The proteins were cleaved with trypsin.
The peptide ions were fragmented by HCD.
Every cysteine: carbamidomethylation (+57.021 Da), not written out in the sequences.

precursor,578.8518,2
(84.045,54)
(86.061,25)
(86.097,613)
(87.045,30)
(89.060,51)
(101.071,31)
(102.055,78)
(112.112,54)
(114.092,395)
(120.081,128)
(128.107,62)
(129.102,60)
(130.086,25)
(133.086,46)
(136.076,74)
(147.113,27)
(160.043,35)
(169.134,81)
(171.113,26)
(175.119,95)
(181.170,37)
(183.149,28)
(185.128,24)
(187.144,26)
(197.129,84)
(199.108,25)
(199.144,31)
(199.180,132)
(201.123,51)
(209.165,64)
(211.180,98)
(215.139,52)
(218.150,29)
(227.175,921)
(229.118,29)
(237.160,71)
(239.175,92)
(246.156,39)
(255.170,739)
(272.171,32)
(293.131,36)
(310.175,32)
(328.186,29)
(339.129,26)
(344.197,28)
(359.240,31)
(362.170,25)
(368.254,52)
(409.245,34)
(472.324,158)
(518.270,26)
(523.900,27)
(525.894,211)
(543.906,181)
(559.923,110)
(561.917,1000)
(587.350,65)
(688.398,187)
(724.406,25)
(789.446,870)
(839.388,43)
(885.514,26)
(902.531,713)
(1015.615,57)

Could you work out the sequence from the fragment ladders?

The precursor ion (m/z 578.8518, charge 2+) has a neutral mass of 1155.689 Da.

Reading the y ions from the C-terminus, with water plus a proton (19.018) as the start:
y1 175.119: +156.101 = R
y2 246.156: +71.037 = A
y3 359.240: +113.084 = L/I
y4 472.324: +113.084 = L/I
y5 587.350: +115.026 = D
y6 688.398: +101.048 = T
y7 789.446: +101.048 = T
y8 902.531: +113.085 = L/I
y9 1015.615: +113.084 = L/I
From: last y ion; to: whole peptide (MH+); difference: 141.08 = V with the terminal +42.01

Starting from a proton (1.007), the b series reads from the N-terminus:
b? 255.170: +254.163 = an unassigned stretch
b? 368.254: +113.084 = L/I

Peptide matched to the spectrum: [+42.0106]-VLITTDLLAR, computed mass 1155.686 Da. These steps cannot tell L from I.

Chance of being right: 99%
Identified fragments: imm(L/I) 86.097 | a1 114.092 | y1 175.119 | LA internal 185.128 | IT-28 internal 187.144 | IT-18 internal 197.129 | DL-28 internal 201.123 | IT internal 215.139 | a2 227.175 | DL internal 229.118 | b2-18 237.160 | y2 246.156 | b2 255.170 | y3 359.240 | b3 368.254 | y4 472.324 | y5 587.350 | y6 688.398 | y7 789.446 | y8 902.531 | y9 1015.615